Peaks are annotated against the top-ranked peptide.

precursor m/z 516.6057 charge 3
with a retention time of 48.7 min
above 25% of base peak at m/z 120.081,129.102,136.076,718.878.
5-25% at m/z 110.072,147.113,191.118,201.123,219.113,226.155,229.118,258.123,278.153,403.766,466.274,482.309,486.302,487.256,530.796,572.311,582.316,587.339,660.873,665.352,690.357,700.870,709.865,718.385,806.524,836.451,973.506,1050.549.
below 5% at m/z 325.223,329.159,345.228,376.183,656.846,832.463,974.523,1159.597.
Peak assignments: imm(H) 110.072 | imm(F) 120.081 | y1-H2O 129.102 | y1 147.113 | a2 191.118 | b2 219.113 | int. AW 258.123 | int. AWA 329.159 | y8++ 487.256 | y10++ 572.311 | y11++ 665.352 | y12++ 700.870 | y7 836.451 | y8 973.506
Putative peptide: FAWAVHFEKEGVK
P(correct): 99%
Calculated monoisotopic mass: 1546.7932 Da | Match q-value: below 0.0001 | Source protein: Large subunit GTPase 1 homolog (Lsg1, Q3UM18) | Residues: 223-235 | Species: Mus musculus

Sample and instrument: The sample was taken from Mus musculus. The sample: material: nuclear extract; extract: GFP-trap immunoprecipitate. The peptides result from digestion with trypsin. The instrument in this experiment was Q Exactive HF-X; ions were fragmented by HCD.